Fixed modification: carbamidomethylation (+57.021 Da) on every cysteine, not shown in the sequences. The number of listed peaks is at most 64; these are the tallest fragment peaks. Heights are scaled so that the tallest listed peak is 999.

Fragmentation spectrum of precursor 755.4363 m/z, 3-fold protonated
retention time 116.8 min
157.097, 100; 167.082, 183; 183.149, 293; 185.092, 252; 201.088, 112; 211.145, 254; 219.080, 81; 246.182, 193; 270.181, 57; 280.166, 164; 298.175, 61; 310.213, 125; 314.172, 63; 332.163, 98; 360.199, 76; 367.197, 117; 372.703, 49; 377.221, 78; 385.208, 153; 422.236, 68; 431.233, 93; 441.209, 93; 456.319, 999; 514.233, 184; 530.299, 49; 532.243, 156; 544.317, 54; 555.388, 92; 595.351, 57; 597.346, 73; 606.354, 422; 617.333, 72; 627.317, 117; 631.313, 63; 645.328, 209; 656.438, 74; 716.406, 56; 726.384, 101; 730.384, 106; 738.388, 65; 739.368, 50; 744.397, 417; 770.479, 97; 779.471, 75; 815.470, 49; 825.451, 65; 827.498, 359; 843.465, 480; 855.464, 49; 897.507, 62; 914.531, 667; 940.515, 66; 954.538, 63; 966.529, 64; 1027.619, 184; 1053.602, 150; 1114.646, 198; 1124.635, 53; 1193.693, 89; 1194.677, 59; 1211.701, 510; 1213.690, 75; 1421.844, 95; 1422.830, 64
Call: EALAM[Oxidation]IVVPLPSISGNTVPIVK
Estimated confidence: very high
Mods: oxidation on M5
Calculated monoisotopic mass: 2263.2861 Da
Bond coverage: 18 of 21
Source protein: Vitellogenin (RvY_01073-1, A0A1D1UL42)
Taxon: Ramazzottius varieornatus
Interpreted peaks:
157.097, 100 (internal-PS-CO); 167.082, 183 (internal-PS-H2O); 183.149, 293 (internal-PL-CO); 185.092, 252 (internal-PS); 201.088, 112 (b(2)); 211.145, 254 (internal-PL); 219.080, 81 (internal-AM[Oxidation]); 246.182, 193 (y(2)); 270.181, 57 (?); 280.166, 164 (internal-LPS-H2O); 298.175, 61 (internal-LPS); 310.213, 125 (internal-VPL); 314.172, 63 (b(3)); 332.163, 98 (internal-LAM[Oxidation]); 360.199, 76 (?); 367.197, 117 (b(4)-H2O); 372.703, 49 (?); 377.221, 78 (?); 385.208, 153 (b(4)); 422.236, 68 (?); 431.233, 93 (internal-AM[Oxidation]IV); 441.209, 93 (?); 456.319, 999 (y(4)); 514.233, 184 (b(5)-H2O); 530.299, 49 (?); 532.243, 156 (b(5)); 544.317, 54 (?); 555.388, 92 (y(5)); 595.351, 57 (?); 597.346, 73 (y(12)-H2O++); 606.354, 422 (y(12)++); 617.333, 72 (a(6)); 627.317, 117 (b(6)-H2O); 631.313, 63 (?); 645.328, 209 (b(6)); 656.438, 74 (y(6)); 716.406, 56 (a(7)); 726.384, 101 (b(7)-H2O); 730.384, 106 (?); 738.388, 65 (?); 739.368, 50 (?); 744.397, 417 (b(7)); 770.479, 97 (y(7)); 779.471, 75 (b(8)-CH4SO); 815.470, 49 (a(8)); 825.451, 65 (b(8)-H2O); 827.498, 359 (y(8)); 843.465, 480 (b(8)); 855.464, 49 (?); 897.507, 62 (y(9)-NH3); 914.531, 667 (y(9)); 940.515, 66 (b(9)); 954.538, 63 (?); 966.529, 64 (?); 1027.619, 184 (y(10)); 1053.602, 150 (b(10)); 1114.646, 198 (y(11)); 1124.635, 53 (?); 1193.693, 89 (y(12)-H2O); 1194.677, 59 (y(12)-NH3); 1211.701, 510 (y(12)); 1213.690, 75 (?); 1421.844, 95 (y(14)); 1422.830, 64 (?)

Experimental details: Organisms in this study: Ramazzottius varieornatus and Hypsibius exemplaris. Recorded for this sample: material: storage cells; treatment: starved 48 h. Peptides were generated by digestion with trypsin. Run on Orbitrap Exploris 480, fragmented with HCD.